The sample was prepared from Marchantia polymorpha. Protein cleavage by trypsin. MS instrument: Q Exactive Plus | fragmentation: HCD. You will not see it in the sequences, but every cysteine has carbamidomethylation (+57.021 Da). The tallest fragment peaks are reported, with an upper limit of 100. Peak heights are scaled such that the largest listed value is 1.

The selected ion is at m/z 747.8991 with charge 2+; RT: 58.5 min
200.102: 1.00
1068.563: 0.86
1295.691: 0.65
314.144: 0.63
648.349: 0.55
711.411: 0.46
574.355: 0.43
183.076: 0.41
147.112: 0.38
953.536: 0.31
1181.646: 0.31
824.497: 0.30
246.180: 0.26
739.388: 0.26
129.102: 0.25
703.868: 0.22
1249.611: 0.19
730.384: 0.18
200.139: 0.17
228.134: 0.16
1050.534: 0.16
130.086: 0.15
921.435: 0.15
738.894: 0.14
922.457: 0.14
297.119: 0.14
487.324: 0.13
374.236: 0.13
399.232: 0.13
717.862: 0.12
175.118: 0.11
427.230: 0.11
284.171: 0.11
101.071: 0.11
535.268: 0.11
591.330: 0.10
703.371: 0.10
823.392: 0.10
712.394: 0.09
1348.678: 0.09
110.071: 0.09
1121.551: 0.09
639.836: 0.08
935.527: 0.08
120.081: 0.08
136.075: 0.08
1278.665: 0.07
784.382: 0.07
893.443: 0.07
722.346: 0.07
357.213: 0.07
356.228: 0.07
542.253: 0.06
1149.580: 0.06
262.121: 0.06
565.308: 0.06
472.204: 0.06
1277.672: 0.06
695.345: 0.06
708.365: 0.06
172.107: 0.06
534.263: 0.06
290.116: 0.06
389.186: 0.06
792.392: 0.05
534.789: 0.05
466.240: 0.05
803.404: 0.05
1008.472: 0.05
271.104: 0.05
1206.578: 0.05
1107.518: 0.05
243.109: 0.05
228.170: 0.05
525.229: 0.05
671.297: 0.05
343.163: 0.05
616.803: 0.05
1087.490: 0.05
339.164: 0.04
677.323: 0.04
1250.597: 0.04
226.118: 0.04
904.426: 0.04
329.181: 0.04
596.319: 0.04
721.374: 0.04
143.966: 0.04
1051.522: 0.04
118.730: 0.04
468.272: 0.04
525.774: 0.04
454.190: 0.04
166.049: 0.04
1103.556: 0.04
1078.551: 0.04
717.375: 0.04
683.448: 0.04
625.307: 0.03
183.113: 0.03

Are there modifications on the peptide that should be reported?
Nope.

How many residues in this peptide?
Residue count: 13.

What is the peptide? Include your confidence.
  AQNLDELHSLQVK, 99%

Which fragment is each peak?
y(1) at 147.11 | y(2) at 246.18 | y(3) at 374.24 | y(4) at 487.32 | y(5) at 574.36 | y(6) at 711.41 | y(7) at 824.50 | y(8) at 953.54 | y(9) at 1068.56 | y(9)++ at 534.79 | y(10) at 1181.65 | y(10)++ at 591.33 | y(11) at 1295.69 | y(11)++ at 648.35 | b(2) at 200.10 | b(3) at 314.14 | b(4) at 427.23 | b(5) at 542.25 | b(6) at 671.30 | b(7) at 784.38 | b(8) at 921.44 | b(9) at 1008.47 | b(10) at 1121.55 | b(11) at 1249.61 | b(11)++ at 625.31 | b(12) at 1348.68 | y(1)-H2O at 129.10 | y(1)-NH3 at 130.09 | y(2)-H2O at 228.17 | y(3)-H2O at 356.23 | y(3)-NH3 at 357.21 | y(8)-H2O at 935.53 | y(8)-H2O++ at 468.27 | y(9)-H2O++ at 525.77 | y(11)-H2O at 1277.67 | y(11)-NH3 at 1278.67 | y(11)-NH3++ at 639.84 | y(12)-H2O++ at 703.37 | y(12)-NH3++ at 703.87 | b(2)-NH3 at 183.08 | b(3)-NH3 at 297.12 | b(5)-NH3 at 525.23 | b(10)-H2O at 1103.56 | b(11)-NH3++ at 616.80 | a(2) at 172.11 | a(4) at 399.23 | a(8) at 893.44 | p-H2O++ at 738.89 | p-NH3++ at 739.39 | internal NL-CO at 200.14 | internal NL at 228.13 | internal QN at 243.11 | internal SLQ at 329.18 | internal NLD at 343.16 | internal HSLQ at 466.24 | internal NLDE at 472.20 | immonium Q at 101.07 | immonium H at 110.07

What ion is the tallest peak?
What appears at m/z 200.102 is b(2), namely the first 2 residues (AQ), charge 1+.

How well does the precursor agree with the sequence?
We calculate m/z 747.8992, so the error is -0.1 ppm.